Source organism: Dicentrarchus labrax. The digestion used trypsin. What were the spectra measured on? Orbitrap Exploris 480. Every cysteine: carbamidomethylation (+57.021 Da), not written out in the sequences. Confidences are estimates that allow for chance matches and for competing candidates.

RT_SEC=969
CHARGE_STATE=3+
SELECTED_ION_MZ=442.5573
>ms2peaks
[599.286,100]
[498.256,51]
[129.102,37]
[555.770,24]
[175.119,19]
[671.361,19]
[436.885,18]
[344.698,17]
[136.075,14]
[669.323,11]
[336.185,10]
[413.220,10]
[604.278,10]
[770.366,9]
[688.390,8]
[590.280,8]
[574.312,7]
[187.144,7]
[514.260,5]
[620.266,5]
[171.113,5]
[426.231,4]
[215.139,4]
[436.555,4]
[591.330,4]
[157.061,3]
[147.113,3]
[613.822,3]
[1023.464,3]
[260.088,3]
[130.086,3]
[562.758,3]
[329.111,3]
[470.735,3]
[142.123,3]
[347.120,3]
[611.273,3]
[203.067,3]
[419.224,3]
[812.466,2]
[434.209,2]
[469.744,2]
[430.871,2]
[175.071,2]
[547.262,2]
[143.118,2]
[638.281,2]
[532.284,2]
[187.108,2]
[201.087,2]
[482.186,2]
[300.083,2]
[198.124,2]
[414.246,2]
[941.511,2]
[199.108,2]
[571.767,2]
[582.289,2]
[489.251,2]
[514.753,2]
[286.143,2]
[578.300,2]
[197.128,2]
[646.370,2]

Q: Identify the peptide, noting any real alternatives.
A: KSDGSYPPYRR
Chance of being right: 99%

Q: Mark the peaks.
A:
* 136.075 = imm(Y)
* 175.071 = internal SD-CO
* 175.119 = y1
* 198.124 = b2-H2O
* 199.108 = b2-NH3
* 203.067 = internal SD
* 260.088 = internal SDG
* 336.185 = y5-NH3^2
* 344.698 = y5^2
* 347.120 = internal SDGS
* 426.231 = y6^2
* 436.555 = p-H2O^3
* 436.885 = p-NH3^3
* 469.744 = y7^2
* 489.251 = y8-H2O^2
* 498.256 = y8^2
* 547.262 = y9-NH3^2
* 555.770 = y9^2
* 574.312 = y4-NH3
* 590.280 = y10-H2O^2
* 591.330 = y4
* 599.286 = y10^2
* 620.266 = b6-H2O
* 638.281 = b6
* 671.361 = y5-NH3
* 688.390 = y5
Likely co-fragmented peptide: ITSYAGGSK [z=2] - y1 147.113, b2 215.139, y5 419.224, y6 582.289, y7 669.323, y8 770.366